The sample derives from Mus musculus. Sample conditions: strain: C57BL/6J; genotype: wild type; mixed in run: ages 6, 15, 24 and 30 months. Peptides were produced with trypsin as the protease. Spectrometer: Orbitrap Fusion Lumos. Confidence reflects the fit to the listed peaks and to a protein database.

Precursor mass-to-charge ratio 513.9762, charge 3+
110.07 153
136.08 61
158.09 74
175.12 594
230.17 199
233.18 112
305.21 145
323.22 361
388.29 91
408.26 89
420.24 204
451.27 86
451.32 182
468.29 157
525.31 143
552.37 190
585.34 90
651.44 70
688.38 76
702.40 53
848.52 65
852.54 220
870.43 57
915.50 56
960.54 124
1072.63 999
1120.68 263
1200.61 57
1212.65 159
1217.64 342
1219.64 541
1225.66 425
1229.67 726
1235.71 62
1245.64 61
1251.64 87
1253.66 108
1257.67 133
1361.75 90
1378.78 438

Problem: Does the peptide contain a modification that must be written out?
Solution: Yes. On the peptide: a TMTpro tag on the N-terminus and a TMTpro tag on K2.

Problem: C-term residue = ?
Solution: Arginine (R).

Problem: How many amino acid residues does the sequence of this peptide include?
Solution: Length: 8 residues.

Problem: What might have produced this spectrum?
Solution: (+304.21)-DK(+304.21)YGPPVR - 99%

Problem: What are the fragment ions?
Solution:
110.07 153 ?
136.08 61 Imm-Y
158.09 74 y1-17
175.12 594 y1
230.17 199 ?
233.18 112 ?
305.21 145 intact tag
323.22 361 ?
388.29 91 ?
408.26 89 ?
420.24 204 b1
451.27 86 y4-17
451.32 182 ?
468.29 157 y4
525.31 143 y5
552.37 190 ?
585.34 90 b5^2
651.44 70 ?
688.38 76 y6
702.40 53 ?
848.52 65 ?
852.54 220 b2
870.43 57 ?
915.50 56 ?
960.54 124 ?
1072.63 999 b4
1120.68 263 y7
1200.61 57 ?
1212.65 159 ?
1217.64 342 ?
1219.64 541 ?
1225.66 425 ?
1229.67 726 ?
1235.71 62 ?
1245.64 61 ?
1251.64 87 ?
1253.66 108 ?
1257.67 133 ?
1361.75 90 ?
1378.78 438 ?

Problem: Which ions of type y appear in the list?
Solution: y1, y4, y5, y6 and y7.

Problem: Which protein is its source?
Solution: Serine/arginine-rich splicing factor 6 (Srsf6, Q3TWW8), residues 100 to 107.

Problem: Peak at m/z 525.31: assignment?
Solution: The ion y5 gives the peak at m/z 525.31; it corresponds to the last 5 residues (GPPVR), charge 1+.

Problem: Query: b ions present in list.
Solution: b1, b2, b4 and b5.